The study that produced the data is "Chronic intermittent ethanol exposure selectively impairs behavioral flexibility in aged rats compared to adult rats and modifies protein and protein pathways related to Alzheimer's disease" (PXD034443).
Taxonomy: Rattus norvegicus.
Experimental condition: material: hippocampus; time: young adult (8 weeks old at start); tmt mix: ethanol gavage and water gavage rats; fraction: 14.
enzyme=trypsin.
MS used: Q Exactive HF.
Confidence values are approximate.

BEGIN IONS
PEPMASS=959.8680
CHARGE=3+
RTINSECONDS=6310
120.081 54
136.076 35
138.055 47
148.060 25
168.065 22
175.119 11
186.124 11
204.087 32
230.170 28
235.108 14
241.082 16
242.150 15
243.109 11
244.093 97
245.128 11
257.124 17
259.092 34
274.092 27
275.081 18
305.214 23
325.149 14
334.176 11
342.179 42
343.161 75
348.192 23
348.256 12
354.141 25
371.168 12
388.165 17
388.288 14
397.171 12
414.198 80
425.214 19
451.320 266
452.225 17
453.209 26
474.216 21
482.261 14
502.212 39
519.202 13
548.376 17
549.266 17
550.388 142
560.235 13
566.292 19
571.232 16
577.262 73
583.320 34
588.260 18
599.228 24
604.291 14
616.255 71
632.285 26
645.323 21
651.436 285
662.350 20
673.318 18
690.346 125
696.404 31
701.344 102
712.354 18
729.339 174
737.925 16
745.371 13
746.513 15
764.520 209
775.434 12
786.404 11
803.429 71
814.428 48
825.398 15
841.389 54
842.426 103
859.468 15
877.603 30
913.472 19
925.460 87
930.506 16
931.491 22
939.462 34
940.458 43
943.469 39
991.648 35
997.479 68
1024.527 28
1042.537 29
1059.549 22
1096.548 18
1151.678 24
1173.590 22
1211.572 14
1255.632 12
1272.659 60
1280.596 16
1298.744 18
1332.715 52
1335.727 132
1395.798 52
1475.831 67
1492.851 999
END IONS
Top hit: DQVAYLIQQNVIPPFC(cam)NLLTVK(tmtpro) (99%)
Formula: C126[13C]7H214N30[15N]2O36S
Monoisotopic mass: 2876.5795 Da
Error: +0.9 ppm
Share of listed intensity explained: 70%
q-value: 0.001
Protein: Karyopherin subunit alpha 4 (Kpna4, F7FQB8)
Protein's organism: Rattus norvegicus
Order not shown by the fragments: D1-Q2
Peak identities: 120.081 (immonium F); 136.076 (immonium Y); 235.108 (internal AY); 242.150 (internal IQ); 243.109 (internal QN); 244.093 (b2); 245.128 (internal PF); 257.124 (internal QQ); 275.081 (internal C(cam)N); 305.214 (intact tag); 325.149 (b3-H2O); 334.176 (internal VAY); 342.179 (internal QNV); 343.161 (b3); 348.192 (internal AYL); 371.168 (internal QQN); 388.165 (internal C(cam)NL); 397.171 (b4-NH3); 414.198 (b4); 451.320 (y1); 502.212 (internal PPFC(cam)); 519.202 (internal PFC(cam)N); 549.266 (a5); 550.388 (y2); 560.235 (b5-NH3); 577.262 (b5); 616.255 (internal PPFC(cam)N); 632.285 (internal PFC(cam)NL); 651.436 (y3); 662.350 (a6); 673.318 (b6-NH3); 690.346 (b6); 729.339 (internal PPFC(cam)NL); 737.925 (y10-H2O²⁺); 745.371 (internal PFC(cam)NLL); 746.513 (y4-H2O); 764.520 (y4); 775.434 (a7); 786.404 (b7-NH3); 803.429 (b7); 877.603 (y5); 913.472 (b8-H2O); 931.491 (b8); 991.648 (y6); 1059.549 (b9); 1151.678 (y7); 1173.590 (b10); 1255.632 (b11-NH3); 1272.659 (b11); 1298.744 (y8); 1395.798 (y9); 1475.831 (y10-NH3); 1492.851 (y10)